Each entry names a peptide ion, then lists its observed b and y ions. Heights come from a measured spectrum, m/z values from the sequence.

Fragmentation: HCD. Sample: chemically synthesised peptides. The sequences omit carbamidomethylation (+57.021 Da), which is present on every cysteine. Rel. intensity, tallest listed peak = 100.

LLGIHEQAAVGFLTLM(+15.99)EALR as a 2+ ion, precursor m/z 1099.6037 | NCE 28
(175.119,28) y1
(227.175,5) b2
(284.197,24) b3
(359.240,10) y3
(488.283,10) y4
(534.340,51) b5
(635.318,6) y5
(663.382,58) b6
(748.402,11) y6
(791.441,41) b7
(849.450,24) y7
(862.478,67) b8
(901.467,76) y16²⁺
(933.515,67) b9
(962.534,26) y8
(986.520,35) y18²⁺
(1032.584,100) b10
(1089.605,19) b11
(1109.602,9) y9
(1166.624,100) y10
(1265.692,33) y11
(1336.729,35) y12
(1407.766,26) y13
(1535.825,23) y14
(1664.868,8) y15

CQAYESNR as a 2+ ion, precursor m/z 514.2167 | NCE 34
(175.119,12) y1
(289.096,27) b2
(360.134,12) b3
(376.194,15) y3
(505.237,30) y4
(668.300,39) y5
(739.337,100) y6
(867.396,11) y7

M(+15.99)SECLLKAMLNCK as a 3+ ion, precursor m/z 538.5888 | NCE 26
(147.113,12) y1
(235.075,33) b2
(267.639,3) y4²⁺
(307.143,9) y2
(333.159,8) y5²⁺
(364.117,8) b3
(368.678,6) y6²⁺
(421.186,24) y3
(432.725,38) y7²⁺
(439.709,2) b7²⁺
(475.228,11) b8²⁺
(489.267,32) y8²⁺
(534.270,66) y4
(545.809,45) y9²⁺
(625.825,70) y10²⁺
(637.232,9) b5
(665.311,35) y5
(690.346,76) y11²⁺
(733.862,100) y12²⁺
(736.348,54) y6
(750.316,10) b6
(864.443,14) y7
(949.448,3) b8
(977.527,3) y8

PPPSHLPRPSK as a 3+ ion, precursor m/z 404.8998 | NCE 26
(147.113,3) y1
(195.113,5) b2
(258.632,25) b5²⁺
(292.679,8) y5²⁺
(315.174,17) b6²⁺
(331.198,2) y3
(349.221,6) y6²⁺
(417.751,5) y7²⁺
(461.267,5) y8²⁺
(487.299,1) y4
(509.793,55) y9²⁺
(516.257,39) b5
(533.793,2) b10²⁺
(558.320,100) y10²⁺
(584.352,67) y5
(629.341,2) b6
(697.436,6) y6
(834.494,1) y7
(921.526,1) y8

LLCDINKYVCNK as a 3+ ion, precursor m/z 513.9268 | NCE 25
(147.113,1) y1
(227.175,10) b2
(261.156,2) y2
(342.163,1) y5²⁺
(387.206,1) b3
(406.210,1) y6²⁺
(421.186,4) y3
(429.231,1) b7²⁺
(463.232,1) y7²⁺
(502.233,2) b4
(510.763,1) b8²⁺
(519.774,3) y8²⁺
(520.255,4) y4
(577.287,8) y9²⁺
(615.317,1) b5
(657.302,100) y10²⁺
(683.318,6) y5
(713.844,36) y11²⁺
(729.360,1) b6
(811.413,1) y6
(857.455,1) b7
(925.456,2) y7
(1020.518,1) b8
(1038.540,1) y8
(1153.567,1) y9

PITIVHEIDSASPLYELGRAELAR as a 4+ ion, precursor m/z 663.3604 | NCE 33
(175.119,22) y1
(211.144,67) b2
(280.164,3) y5²⁺
(312.192,19) b3
(331.205,31) b6²⁺
(359.240,10) y3
(386.725,6) y7²⁺
(395.727,55) b7²⁺
(425.276,12) b4
(443.267,16) y8²⁺
(463.261,20) y12³⁺
(492.272,6) y13³⁺
(507.788,10) y9²⁺
(509.782,15) b9²⁺
(524.344,11) b5
(553.298,14) b10²⁺
(559.320,3) y5
(588.817,4) b11²⁺
(589.320,35) y10²⁺
(632.333,4) b12²⁺
(645.862,21) y11²⁺
(661.403,5) b6
(680.859,3) b13²⁺
(694.388,100) y12²⁺
(698.041,5) b19³⁺
(709.699,47) y19³⁺
(737.401,5) b14²⁺
(737.904,47) y13²⁺
(742.722,16) y20³⁺
(773.423,28) y14²⁺
(780.417,9) y21³⁺
(790.446,13) b7
(802.429,4) b22³⁺
(814.099,62) y22³⁺
(816.939,58) y15²⁺
(851.794,16) y23³⁺
(874.452,66) y16²⁺
(930.994,44) y17²⁺
(995.516,38) y18²⁺
(1018.557,4) b9
(1064.045,16) y19²⁺
(1113.579,4) y20²⁺

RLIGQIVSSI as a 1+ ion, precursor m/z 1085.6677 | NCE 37
(383.277,42) b3
(440.298,100) b4
(568.357,50) b5
(681.441,36) b6
(867.541,43) b8
(954.573,66) b9